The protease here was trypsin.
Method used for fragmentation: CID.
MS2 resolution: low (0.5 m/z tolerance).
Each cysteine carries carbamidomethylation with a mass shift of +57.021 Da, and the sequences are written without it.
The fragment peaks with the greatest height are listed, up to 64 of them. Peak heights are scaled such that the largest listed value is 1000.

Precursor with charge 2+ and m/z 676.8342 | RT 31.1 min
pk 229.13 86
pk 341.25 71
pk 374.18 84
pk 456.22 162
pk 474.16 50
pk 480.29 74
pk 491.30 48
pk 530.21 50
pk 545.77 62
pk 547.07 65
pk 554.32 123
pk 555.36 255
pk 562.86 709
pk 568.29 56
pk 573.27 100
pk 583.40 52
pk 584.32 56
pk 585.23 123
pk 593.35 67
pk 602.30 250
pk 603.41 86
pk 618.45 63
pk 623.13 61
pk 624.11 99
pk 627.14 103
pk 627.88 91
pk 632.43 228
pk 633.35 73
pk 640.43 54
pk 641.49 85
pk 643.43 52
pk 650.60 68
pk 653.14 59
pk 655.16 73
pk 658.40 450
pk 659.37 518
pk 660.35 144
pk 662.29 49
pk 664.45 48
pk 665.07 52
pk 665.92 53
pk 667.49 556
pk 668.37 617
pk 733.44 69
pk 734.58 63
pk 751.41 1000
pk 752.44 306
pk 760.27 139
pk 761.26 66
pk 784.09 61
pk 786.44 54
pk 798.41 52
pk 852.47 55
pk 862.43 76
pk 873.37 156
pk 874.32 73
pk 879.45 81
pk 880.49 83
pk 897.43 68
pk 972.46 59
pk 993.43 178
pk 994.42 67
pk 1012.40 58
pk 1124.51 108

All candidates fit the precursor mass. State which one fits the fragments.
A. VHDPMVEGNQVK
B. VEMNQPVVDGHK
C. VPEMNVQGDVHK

Selected: B, VEMNQPVVDGHK.

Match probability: 99%
Identified fragments: [(229.13, "b2"), (341.25, "y3"), (456.22, "y4 or b4-H2O"), (474.16, "b4"), (555.36, "y5"), (562.86, "y10++"), (584.32, "b5-H2O"), (585.23, "b5-NH3"), (602.30, "b5"), (603.41, "b5 13C"), (667.49, "precursor-H2O++"), (733.44, "y7-H2O"), (751.41, "y7"), (752.44, "y7 13C"), (798.41, "b7"), (862.43, "y8-NH3"), (879.45, "y8"), (880.49, "b8-NH3"), (897.43, "b8"), (993.43, "y9"), (1012.40, "b9"), (1124.51, "y10")]